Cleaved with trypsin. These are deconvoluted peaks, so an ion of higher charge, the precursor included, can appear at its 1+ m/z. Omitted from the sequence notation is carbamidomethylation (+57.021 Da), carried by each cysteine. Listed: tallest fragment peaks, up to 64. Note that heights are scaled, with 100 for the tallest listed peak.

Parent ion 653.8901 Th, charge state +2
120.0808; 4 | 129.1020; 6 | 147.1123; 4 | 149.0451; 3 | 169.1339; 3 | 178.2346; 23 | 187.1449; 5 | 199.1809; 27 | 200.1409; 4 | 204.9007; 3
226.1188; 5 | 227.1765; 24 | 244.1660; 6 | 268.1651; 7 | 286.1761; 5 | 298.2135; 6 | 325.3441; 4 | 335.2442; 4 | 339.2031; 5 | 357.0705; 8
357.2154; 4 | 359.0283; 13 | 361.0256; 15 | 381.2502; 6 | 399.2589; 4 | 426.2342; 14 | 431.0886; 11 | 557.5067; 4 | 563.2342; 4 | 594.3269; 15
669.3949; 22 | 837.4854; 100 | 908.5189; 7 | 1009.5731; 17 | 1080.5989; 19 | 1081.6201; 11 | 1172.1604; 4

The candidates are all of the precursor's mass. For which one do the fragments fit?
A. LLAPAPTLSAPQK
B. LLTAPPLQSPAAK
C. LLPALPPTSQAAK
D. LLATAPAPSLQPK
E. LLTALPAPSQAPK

Best fit: D
How many b and y ions does each candidate match? 5 for A, 5 for B, 3 for C, 10 for D and 6 for E.

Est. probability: 99%
Fragment matches: 129.1020 -> y1-H2O, 147.1123 -> y1, 199.1809 -> a2, 226.1188 -> int QP, 227.1765 -> b2, 244.1660 -> y2, 268.1651 -> int LAT-H2O, 286.1761 -> int LAT, 298.2135 -> b3, 339.2031 -> int LQP, 357.2154 -> int LATA, 381.2502 -> b4-H2O, 399.2589 -> b4, 426.2342 -> int PSLQ, 594.3269 -> int PAPSLQ, 669.3949 -> y6, 837.4854 -> y8, 908.5189 -> y9, 1009.5731 -> y10, 1080.5989 -> y11